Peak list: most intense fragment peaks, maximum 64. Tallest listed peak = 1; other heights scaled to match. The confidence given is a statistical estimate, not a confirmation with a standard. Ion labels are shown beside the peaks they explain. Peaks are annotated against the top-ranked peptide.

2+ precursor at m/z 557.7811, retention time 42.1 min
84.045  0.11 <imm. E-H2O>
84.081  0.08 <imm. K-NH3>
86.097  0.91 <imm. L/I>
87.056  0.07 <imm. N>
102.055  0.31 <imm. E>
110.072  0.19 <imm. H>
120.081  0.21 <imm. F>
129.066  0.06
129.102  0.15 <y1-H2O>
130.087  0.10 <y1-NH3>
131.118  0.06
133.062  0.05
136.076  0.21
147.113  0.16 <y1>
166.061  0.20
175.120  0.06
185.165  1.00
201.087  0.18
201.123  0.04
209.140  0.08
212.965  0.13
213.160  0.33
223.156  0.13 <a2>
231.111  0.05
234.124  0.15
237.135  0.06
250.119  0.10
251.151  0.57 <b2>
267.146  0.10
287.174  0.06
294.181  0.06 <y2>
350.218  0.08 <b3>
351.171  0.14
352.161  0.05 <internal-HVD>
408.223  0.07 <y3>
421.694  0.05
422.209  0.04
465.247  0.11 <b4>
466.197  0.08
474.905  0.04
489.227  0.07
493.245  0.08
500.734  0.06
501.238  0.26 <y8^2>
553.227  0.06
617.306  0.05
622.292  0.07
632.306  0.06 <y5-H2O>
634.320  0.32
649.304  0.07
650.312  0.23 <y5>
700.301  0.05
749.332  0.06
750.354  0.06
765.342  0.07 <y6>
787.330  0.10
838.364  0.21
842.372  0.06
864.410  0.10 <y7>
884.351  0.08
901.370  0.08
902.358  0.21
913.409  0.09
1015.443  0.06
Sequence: LHVDP[+15.9949]ENFK (prob. 75%); or none of these (prob. 25%)
Measured neutral mass: 1113.548 Da

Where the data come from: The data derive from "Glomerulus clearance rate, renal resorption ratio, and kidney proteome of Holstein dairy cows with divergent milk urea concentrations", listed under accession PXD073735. The sample under study is from Bos taurus. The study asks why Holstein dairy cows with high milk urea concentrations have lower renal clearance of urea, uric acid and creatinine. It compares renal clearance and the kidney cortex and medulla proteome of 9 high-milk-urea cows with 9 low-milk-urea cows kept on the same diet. Recorded for this sample: strain: German Holstein; material: kidney cortex and medulla; medium: total mixed ration, 15% crude protein. Enzyme: trypsin. The instrument was Q Exactive HF.